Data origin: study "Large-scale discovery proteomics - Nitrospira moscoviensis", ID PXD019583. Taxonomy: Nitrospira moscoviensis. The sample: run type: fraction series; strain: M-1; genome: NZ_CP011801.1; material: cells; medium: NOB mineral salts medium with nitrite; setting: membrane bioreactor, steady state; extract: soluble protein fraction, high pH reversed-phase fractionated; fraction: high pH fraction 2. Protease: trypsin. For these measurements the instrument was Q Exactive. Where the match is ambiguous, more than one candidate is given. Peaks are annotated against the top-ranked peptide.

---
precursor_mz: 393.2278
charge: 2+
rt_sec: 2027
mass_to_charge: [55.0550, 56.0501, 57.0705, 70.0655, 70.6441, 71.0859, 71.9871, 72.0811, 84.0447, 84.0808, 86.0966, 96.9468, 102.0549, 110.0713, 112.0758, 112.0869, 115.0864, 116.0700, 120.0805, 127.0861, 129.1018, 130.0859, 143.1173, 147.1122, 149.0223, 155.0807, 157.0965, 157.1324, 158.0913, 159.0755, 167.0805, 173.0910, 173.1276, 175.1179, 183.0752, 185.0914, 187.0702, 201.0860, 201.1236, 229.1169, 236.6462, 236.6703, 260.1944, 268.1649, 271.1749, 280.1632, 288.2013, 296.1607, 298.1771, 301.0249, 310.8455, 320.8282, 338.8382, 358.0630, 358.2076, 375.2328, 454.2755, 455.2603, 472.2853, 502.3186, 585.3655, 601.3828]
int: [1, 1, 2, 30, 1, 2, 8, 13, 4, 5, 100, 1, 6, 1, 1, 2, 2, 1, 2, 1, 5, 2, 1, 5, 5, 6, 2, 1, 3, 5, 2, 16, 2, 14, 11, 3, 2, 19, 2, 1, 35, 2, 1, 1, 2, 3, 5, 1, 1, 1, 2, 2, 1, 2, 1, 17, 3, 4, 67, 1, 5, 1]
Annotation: imm. P (70.0655), imm. E-H2O (84.0447), imm. L/I (86.0966), a1 (102.0549), imm. R-NH3 (112.0869), int(PS-CO) (157.0965), y1-NH3 (158.0913), int(PS-H2O) (167.0805), a2 (173.0910), int(SL-CO) (173.1276), y1 (175.1179), b2-H2O (183.0752), int(PS) (185.0914), b2 (201.0860), int(SL) (201.1236), y4 2+ (236.6462), y2-NH3 (271.1749), int(LPS-H2O) (280.1632), y2 (288.2013), b3-H2O (296.1607), int(LPS) (298.1771), y3-NH3 (358.2076), y3 (375.2328), y4-H2O (454.2755), y4-NH3 (455.2603), y4 (472.2853), y5 (585.3655)
Sequence: EALPSLR
Confidence in the match: 99%
Share of listed intensity explained: 80%
Bonds covered: 5 of 6
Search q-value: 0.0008
Observed mass: 784.441 Da
Residues whose order the peaks leave open: E1-A2